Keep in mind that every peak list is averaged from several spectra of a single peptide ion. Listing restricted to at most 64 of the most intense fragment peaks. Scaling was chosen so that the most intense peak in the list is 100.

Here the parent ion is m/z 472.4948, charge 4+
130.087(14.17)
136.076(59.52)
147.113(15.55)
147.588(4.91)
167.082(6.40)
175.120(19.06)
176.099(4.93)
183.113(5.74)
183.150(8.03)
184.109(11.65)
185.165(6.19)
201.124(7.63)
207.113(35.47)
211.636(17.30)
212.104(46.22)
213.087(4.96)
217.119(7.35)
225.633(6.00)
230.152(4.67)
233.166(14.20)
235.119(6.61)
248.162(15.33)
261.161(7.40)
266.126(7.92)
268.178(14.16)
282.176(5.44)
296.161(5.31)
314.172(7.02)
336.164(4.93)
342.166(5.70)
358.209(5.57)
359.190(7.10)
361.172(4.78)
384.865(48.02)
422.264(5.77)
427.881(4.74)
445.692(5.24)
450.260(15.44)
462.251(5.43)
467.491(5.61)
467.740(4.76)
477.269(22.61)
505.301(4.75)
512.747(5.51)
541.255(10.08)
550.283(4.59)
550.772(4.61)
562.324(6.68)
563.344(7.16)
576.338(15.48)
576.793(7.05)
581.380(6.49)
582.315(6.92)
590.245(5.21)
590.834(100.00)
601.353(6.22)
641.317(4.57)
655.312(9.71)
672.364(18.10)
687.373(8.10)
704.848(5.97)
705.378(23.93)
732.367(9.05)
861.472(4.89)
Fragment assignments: 147.113: y1 +K | 248.162: y2 +T | 477.269: y4 +TQ | 576.338: y5 +V | 705.378: y6 +E | 861.472: y8 +GV | 147.588: b2(2+) +HR | 176.099: b3(2+) +G | 450.260: b4 +V | 225.633: b4(2+) | 563.344: b5 +I | 282.176: b5(2+) | 462.251: b8(2+) +CEK | 130.087: y1-17 | 230.152: y2-18 | 358.209: y3-18 | 359.190: y3-17 | 687.373: y6-18 | 217.119: b4-17(2+) | 422.264: a4
Proposed peptides:
1. HRGVICEKCGVEVTQTK (confidence 99%)
Calculated mass: 1885.9502 Da; Explained intensity: 25%; Bonds covered: 11 of 16; Protein: DNA-directed RNA polymerase subunit beta' (rpoC, P0A8T7); Location: 80-96; Protein's organism: Escherichia coli

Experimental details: organism=Escherichia coli. Frag. method: HCD.